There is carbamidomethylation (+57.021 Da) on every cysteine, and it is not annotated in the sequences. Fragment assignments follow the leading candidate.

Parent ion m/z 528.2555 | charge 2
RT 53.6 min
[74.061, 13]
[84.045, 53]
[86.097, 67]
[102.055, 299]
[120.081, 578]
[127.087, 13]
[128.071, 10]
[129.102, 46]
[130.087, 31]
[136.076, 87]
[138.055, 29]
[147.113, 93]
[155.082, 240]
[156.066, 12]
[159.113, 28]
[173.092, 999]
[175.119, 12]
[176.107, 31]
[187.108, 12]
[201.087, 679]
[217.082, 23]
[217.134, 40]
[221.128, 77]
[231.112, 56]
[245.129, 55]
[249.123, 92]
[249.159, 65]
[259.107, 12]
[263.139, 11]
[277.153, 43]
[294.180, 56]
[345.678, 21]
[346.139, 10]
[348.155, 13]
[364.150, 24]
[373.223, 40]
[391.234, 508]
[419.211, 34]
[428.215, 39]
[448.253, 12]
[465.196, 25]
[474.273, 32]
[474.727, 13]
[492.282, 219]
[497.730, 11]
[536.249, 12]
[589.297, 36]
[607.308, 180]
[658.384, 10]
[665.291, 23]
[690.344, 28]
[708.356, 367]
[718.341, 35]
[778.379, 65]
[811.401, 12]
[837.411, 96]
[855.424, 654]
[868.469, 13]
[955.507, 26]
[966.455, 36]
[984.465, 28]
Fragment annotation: {"147.113": "y1 +K", "294.180": "y2 +F", "391.234": "y3 +P", "492.282": "y4 +T", "607.308": "y5 +D", "708.356": "y6 +T", "855.424": "y7 +F", "428.215": "y7^2", "984.465": "y8 +E", "201.087": "b2 +AE", "348.155": "b3 +F", "129.102": "y1-H2O", "130.087": "y1-NH3", "277.153": "y2-NH3", "373.223": "y3-H2O", "474.273": "y4-H2O", "589.297": "y5-H2O", "690.344": "y6-H2O", "345.678": "y6-H2O^2", "837.411": "y7-H2O", "419.211": "y7-H2O^2", "966.455": "y8-H2O", "173.092": "a2", "217.082": "int. TD", "217.134": "int. PF-CO", "221.128": "int. FT-CO", "231.112": "int. FT-H2O", "245.129": "int. PF", "249.123": "int. FT", "346.139": "int. FTD-H2O", "364.150": "int. FTD", "465.196": "int. FTDT", "74.061": "T immonium", "84.045": "E-H2O immonium", "102.055": "E immonium", "120.081": "F immonium"}
Proposed sequence: AEFTDTPFK
Probability correct: 99%
Theoretical neutral mass: 1054.4971 Da; Precursor mass error: -0.6 ppm; Share of listed intensity explained: 87%; Cleavages seen: 8 of 8

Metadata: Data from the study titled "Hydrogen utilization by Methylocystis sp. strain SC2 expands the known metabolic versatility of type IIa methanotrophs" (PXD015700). The sample material stems from Methylocystis hydrogenophila. The sample: strain: SC2; material: cells. The proteins underwent trypsin digestion. The spectra were recorded on Q Exactive.